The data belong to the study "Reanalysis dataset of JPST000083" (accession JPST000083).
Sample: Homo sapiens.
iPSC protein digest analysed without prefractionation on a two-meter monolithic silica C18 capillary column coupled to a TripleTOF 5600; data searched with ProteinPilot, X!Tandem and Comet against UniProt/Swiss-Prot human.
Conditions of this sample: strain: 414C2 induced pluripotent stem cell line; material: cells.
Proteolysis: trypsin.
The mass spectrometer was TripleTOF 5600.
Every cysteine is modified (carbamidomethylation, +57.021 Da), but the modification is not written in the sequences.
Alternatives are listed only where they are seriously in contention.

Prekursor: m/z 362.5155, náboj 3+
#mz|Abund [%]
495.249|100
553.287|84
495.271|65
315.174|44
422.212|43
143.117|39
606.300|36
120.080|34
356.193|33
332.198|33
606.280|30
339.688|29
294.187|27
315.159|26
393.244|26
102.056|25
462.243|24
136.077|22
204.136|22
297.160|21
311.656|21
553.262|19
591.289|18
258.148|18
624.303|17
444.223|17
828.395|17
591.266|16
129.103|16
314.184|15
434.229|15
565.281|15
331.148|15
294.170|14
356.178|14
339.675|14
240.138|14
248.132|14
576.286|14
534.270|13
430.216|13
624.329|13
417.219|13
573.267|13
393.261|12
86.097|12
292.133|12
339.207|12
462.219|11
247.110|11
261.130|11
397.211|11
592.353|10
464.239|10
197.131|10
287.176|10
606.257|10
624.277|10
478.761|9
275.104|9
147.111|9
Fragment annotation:
m/z 147.11: y1
m/z 204.14: y2
m/z 332.20: y3
m/z 495.25: y4
m/z 248.13: y4^2+
m/z 624.30: y5
m/z 828.40: y7
m/z 464.24: y8^2+
m/z 258.15: b3
m/z 315.17: b4
m/z 462.24: b5
m/z 591.27: b6
m/z 129.10: y1-H2O
m/z 314.18: y3-H2O
m/z 606.28: y5-H2O
m/z 240.14: b3-H2O
m/z 297.16: b4-H2O
m/z 444.22: b5-H2O
m/z 573.27: b6-H2O
m/z 102.06: E immonium
m/z 120.08: F immonium
m/z 136.08: Y immonium
Candidate sequences:
1. SAVGFEYQGK (very high)
Molecular formula: C49H72N12O16; Organism: Homo sapiens; Neutral mass: 1084.525 Da; Residues whose order the peaks leave open: S1-A2